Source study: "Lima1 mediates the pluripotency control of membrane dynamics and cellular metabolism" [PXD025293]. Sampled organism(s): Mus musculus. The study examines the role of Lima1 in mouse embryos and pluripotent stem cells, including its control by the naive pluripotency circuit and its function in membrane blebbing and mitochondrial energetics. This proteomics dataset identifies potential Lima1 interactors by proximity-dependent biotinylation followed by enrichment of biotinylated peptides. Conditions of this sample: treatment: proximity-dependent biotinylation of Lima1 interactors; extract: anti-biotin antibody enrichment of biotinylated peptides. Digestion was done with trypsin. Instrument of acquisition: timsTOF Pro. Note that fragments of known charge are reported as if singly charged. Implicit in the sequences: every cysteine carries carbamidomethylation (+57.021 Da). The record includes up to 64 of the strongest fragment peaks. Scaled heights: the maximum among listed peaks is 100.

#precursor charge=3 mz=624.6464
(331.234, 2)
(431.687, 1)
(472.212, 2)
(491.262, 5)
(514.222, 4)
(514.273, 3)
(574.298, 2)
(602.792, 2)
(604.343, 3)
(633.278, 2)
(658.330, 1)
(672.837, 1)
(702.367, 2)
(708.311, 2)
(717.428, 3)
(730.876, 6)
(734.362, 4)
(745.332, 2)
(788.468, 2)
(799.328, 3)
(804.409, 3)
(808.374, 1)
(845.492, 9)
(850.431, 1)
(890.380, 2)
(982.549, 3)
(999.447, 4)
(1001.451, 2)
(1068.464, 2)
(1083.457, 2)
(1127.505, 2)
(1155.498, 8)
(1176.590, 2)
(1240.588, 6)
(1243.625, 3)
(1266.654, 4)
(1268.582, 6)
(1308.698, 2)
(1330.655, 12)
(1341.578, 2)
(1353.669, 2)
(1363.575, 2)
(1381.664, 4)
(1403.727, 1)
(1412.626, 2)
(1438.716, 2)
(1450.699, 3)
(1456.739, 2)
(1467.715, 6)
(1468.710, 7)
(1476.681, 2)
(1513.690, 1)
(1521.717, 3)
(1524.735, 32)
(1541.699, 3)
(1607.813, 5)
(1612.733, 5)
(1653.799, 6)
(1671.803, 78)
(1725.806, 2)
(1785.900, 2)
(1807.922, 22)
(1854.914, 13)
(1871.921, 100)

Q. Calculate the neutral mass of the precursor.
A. 1870.917 Da, found by subtracting 1.00728 from the m/z and multiplying the difference by 3.

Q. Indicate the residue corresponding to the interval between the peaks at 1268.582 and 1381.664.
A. Gap: 113.082 | Match: leucine or isoleucine (L/I) | Residue mass: 113.084

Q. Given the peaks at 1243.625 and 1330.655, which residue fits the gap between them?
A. The residue mass of serine (S) is 87.032, which matches the gap of 87.030.

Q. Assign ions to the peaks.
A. precursor (1871.921), y16 (1671.803), y15 (1524.735), y13 (1330.655), y8 (845.492), b12 (1155.498), y14 M+1 (1468.710), y14 (1467.715), y16-18 (1653.799), b13 (1268.582), a13 (1240.588), b16 (1612.733), y4 (491.262), y16-64 (1607.813), y14(2+) (734.362), b10(2+) (514.222), b14 (1381.664), y13-64 (1266.654), y14-17 (1450.699), y12 (1243.625), y9 (982.549), b15 (1541.699), y6 (717.428), y5 (604.343), y7 (788.468), b9 (890.380), y3 (331.234), y14-64(2+) (702.367), a14 (1353.669), a12 (1127.505), b17 (1725.806), a15 (1513.690)

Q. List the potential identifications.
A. SIFGHSM(+15.99)GGHGALICALK (0.99)